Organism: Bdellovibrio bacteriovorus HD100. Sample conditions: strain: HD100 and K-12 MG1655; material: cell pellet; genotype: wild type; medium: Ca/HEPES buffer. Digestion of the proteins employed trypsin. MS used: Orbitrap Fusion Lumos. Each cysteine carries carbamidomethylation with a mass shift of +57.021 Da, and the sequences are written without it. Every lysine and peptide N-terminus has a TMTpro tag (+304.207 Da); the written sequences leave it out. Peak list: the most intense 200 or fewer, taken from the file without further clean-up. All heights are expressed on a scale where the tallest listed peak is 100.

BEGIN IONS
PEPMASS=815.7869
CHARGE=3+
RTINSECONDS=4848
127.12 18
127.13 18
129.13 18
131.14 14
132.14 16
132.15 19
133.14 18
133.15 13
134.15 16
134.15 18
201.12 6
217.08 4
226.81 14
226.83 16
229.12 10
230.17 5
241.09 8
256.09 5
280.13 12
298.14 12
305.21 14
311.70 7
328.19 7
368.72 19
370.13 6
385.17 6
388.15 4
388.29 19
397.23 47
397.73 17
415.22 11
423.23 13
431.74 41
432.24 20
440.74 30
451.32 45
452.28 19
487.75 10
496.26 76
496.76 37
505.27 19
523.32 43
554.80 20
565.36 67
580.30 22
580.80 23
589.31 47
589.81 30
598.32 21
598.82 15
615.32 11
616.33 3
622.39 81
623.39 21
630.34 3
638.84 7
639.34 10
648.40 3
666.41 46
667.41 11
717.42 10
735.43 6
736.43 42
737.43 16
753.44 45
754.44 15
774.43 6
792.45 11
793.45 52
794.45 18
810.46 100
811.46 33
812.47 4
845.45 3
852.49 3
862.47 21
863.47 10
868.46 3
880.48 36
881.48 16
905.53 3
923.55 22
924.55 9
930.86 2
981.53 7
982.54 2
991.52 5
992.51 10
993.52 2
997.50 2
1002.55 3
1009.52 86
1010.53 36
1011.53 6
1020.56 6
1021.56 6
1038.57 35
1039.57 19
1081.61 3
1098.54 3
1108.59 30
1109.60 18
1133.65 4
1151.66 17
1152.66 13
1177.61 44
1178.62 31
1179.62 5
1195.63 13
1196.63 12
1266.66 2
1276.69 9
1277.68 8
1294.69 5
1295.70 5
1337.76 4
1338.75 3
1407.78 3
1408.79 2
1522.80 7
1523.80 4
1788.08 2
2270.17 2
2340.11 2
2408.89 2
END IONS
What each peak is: 451.32 = y1 +K, 565.36 = y2 +N, 666.41 = y3 +T, 753.44 = y4 +S, 810.46 = y5 +G, 923.55 = y6 +L, 1038.57 = y7 +D, 1151.66 = y8 +I, 1337.76 = y10 +SV, 452.28 = b1 +F, 523.32 = b2 +A, 622.39 = b3 +V, 736.43 = b4 +N, 793.45 = b5 +G, 880.48 = b6 +S, 1009.52 = b7 +E, 1108.59 = b8 +V, 1195.63 = b9 +S, 1294.69 = b10 +V, 1407.78 = b11 +I, 1522.80 = b12 +D, 648.40 = y3-18, 735.43 = y4-18, 792.45 = y5-18, 905.53 = y6-18, 1020.56 = y7-18, 1133.65 = y8-18, 774.43 = y12-18^2+, 862.47 = b6-18, 991.52 = b7-18, 992.51 = b7-17, 1177.61 = b9-18, 1276.69 = b10-18, 852.49 = a6, 981.53 = a7, 201.12 = internal-EV-28, 217.08 = internal-SE, 229.12 = internal-EV, 328.19 = internal-VID, 388.15 = internal-NGSE, 415.22 = internal-EVSV, 305.21 = whole tag, 127.12 = tag reporter, 127.13 = tag reporter, 129.13 = tag reporter, 131.14 = tag reporter, 132.14 = tag reporter, 132.15 = tag reporter, 133.14 = tag reporter, 133.15 = tag reporter, 134.15 = tag reporter, 134.15 = tag reporter, 623.39 = b3 13C, 667.41 = y3 13C, 737.43 = b4 13C, 754.44 = y4 13C, 794.45 = b5 13C, 811.46 = y5 13C, 812.47 = y5 13C2, 863.47 = b6-18 13C, 881.48 = b6 13C, 924.55 = y6 13C, 982.54 = a7 13C, 1010.53 = b7 13C, 1011.53 = b7 13C2, 1021.56 = y7-18 13C, 1039.57 = y7 13C, 1109.60 = b8 13C, 1152.66 = y8 13C, 1178.62 = b9-18 13C, 1179.62 = b9-18 13C2, 1196.63 = b9 13C, 1277.68 = b10-18 13C, 1295.70 = b10 13C, 1338.75 = y10 13C, 1408.79 = b11 13C, 1523.80 = b12 13C
First choice: FAVNGSEVSVIDLGSTNK
Est. probability: 99%
PTMs: only the fixed ones | Monoisotopic mass: 2444.3408 Da | Precursor mass error: -0.8 ppm | Share of listed intensity explained: 68% | Bonds covered: 17 of 17 | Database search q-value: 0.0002 | From protein: diguanylate cyclase (Bd0742, Q6MPU8) | Observed mass: 2444.339 Da | Residues whose order the peaks leave open: none